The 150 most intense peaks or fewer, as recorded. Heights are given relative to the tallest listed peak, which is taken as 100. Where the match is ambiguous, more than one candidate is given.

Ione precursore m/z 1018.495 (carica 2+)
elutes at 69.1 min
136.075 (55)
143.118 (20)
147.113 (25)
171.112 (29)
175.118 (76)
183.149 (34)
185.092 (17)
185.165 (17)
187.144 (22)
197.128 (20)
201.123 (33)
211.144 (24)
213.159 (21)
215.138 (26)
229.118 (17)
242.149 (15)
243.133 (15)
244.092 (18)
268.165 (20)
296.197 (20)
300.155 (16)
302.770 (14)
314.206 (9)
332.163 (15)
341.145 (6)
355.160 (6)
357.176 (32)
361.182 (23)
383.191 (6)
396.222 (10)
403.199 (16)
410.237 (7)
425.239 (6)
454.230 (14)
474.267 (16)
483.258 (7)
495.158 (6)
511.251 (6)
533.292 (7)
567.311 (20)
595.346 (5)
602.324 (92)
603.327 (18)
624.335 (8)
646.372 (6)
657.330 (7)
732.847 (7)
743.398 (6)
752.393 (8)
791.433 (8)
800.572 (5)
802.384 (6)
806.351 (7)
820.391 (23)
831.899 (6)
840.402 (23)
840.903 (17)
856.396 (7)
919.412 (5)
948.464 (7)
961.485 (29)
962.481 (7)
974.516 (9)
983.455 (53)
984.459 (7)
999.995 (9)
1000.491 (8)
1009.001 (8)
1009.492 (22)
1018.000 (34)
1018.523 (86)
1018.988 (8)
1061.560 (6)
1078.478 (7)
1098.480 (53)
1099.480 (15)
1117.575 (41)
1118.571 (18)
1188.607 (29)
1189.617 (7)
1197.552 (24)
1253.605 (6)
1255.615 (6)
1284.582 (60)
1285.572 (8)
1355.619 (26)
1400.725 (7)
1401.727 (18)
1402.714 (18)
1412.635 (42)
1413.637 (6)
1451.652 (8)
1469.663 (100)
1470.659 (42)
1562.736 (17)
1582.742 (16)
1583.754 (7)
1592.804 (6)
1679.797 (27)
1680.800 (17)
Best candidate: IGADPLGGASVDYW[Dioxidation]GAIGER (confidence 90%)
Modified residues: dioxidation on W14
Molecular formula: C89H134N24O31
Theoretical neutral mass: 2034.9647 Da
Intensity explained: 59%
Bonds covered: 16 of 19
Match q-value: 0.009
Residues whose order the peaks leave open: I1-G2, G15-A16, G18-E19
Peak identities: 136.075 immonium Y | 143.118 a2 | 171.112 b2 | 175.118 y1 | 183.149 internal PL-CO | 211.144 internal PL | 242.149 b3 | 244.092 internal GAD | 268.165 internal PLG | 300.155 internal IGE | 341.145 internal GADP | 357.176 b4 | 361.182 y3 | 383.191 internal DPLG | 396.222 internal PLGGA | 454.230 b5 | 474.267 y4 | 483.258 internal PLGGAS | 567.311 b6 | 602.324 y6 | 603.327 y6 isotope | 624.335 b7 | 752.393 b9 | 802.384 y7-H2O | 820.391 y7 | 840.402 y16^2 | 840.903 y16^2 isotope | 983.455 y8 | 984.459 y8 isotope | 1009.492 prec-H2O^2 | 1098.480 y9 | 1099.480 y9 isotope | 1197.552 y10 | 1284.582 y11 | 1355.619 y12 | 1412.635 y13 | 1413.637 y13 isotope | 1451.652 y14-H2O | 1469.663 y14 | 1470.659 y14 isotope | 1582.742 y15 | 1583.754 y15 isotope | 1679.797 y16 | 1680.800 y16 isotope

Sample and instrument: Sample conditions: organism: Homo sapiens (ancient); material: dental calculus; extract: demineralized, SP3 protein extraction. The protease used was trypsin. Spectra were acquired on Q Exactive.